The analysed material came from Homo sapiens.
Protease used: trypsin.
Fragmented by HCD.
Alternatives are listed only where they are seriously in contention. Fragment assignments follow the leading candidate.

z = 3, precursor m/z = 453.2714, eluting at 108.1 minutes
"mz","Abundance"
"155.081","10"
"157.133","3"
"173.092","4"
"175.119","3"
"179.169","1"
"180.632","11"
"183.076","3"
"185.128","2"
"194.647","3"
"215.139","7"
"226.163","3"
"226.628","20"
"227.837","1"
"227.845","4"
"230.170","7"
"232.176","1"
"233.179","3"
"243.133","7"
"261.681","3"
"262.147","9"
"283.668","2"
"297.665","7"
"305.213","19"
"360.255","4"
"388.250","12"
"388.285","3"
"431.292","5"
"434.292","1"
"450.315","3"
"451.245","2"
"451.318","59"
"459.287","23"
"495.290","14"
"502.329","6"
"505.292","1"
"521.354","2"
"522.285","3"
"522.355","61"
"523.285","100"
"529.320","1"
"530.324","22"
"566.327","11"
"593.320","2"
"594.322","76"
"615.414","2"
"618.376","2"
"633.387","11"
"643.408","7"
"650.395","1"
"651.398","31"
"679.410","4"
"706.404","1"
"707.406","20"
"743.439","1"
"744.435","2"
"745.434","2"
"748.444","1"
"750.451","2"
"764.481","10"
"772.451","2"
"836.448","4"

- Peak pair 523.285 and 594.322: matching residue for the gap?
  The interval measures 71.037 and matches alanine (A), residue mass 71.037.

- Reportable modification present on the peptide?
  Yes; a TMTpro tag on the N-terminus, oxidation on M1 and a TMTpro tag on K7.

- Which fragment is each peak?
  451.32	y1 +K[TMTpro]
226.16	y1^2+
522.36	y2 +A
261.68	y2^2+
651.40	y3 +E
764.48	y4 +L
523.29	b2 +[TMTpro]-M[Oxidation]A
594.32	b3 +A
707.41	b4 +L
836.45	b5 +E
434.29	y1-17
633.39	y3-18
459.29	b2-64
530.32	b3-64
643.41	b4-64
772.45	b5-64
495.29	a2
566.33	a3
679.41	a4
157.13	int AL-28
185.13	int AL
215.14	int LE-28
243.13	int LE
305.21	intact tag

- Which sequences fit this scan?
  [TMTpro]-M[Oxidation]AALEAK[TMTpro] - 0.99